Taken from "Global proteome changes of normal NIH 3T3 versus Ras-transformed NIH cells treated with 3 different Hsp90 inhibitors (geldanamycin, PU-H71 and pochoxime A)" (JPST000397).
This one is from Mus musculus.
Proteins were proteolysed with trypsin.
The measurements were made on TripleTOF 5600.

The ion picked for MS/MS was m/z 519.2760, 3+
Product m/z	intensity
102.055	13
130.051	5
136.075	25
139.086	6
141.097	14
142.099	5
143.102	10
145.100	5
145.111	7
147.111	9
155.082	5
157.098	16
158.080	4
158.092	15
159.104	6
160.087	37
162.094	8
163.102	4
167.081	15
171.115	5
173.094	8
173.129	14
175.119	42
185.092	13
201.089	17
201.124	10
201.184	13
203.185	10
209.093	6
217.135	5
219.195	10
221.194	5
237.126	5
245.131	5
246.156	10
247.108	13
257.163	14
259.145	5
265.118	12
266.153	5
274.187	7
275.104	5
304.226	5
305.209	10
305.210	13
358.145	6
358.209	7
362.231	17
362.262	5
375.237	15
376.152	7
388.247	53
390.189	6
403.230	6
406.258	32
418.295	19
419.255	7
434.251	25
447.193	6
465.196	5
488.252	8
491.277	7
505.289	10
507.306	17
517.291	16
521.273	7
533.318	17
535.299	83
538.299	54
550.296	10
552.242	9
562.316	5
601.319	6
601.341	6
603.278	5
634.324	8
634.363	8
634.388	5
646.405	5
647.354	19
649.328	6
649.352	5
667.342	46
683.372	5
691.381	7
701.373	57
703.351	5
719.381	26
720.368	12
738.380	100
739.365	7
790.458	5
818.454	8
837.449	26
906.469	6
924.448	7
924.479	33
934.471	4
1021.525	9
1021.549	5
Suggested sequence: [+304.2054]-TEPSVAEYTVR
ID confidence: almost certain
Next best: none close
Modifications: an iTRAQ 8-plex tag on the N-terminus
Formula: C61[13C]7H110N17[15N]O23
Protein: DnaJ homolog subfamily C member 3 (Dnajc3, Q91YW3)
Organism: Mus musculus
Measured neutral mass: 1554.806 Da
Stretches of unproven order: none
Peak labels:
175.119,y1+
274.187,y2+
375.237,y3+
538.299,y4+
667.342,y5+
738.380,y6+
837.449,y7+
924.479,y8+
1021.525,y9+
406.258,b1+
535.299,b2+
719.381,b4+
818.454,b5+
158.092,y1-NH3+
257.163,y2-NH3+
358.209,y3-NH3+
521.273,y4-NH3+
649.328,y5-H2O+
720.368,y6-H2O+
906.469,y8-H2O+
517.291,b2-H2O+
701.373,b4-H2O+
507.306,a2+
790.458,a5+
157.098,int. PS-CO
167.081,int. PS-H2O
171.115,int. VA
173.129,int. TV-CO
185.092,int. PS
201.124,int. TV
247.108,int. YT-H2O
265.118,int. YT
465.196,int. AEYT
102.055,imm E
136.075,imm Y
305.210,cleaved tag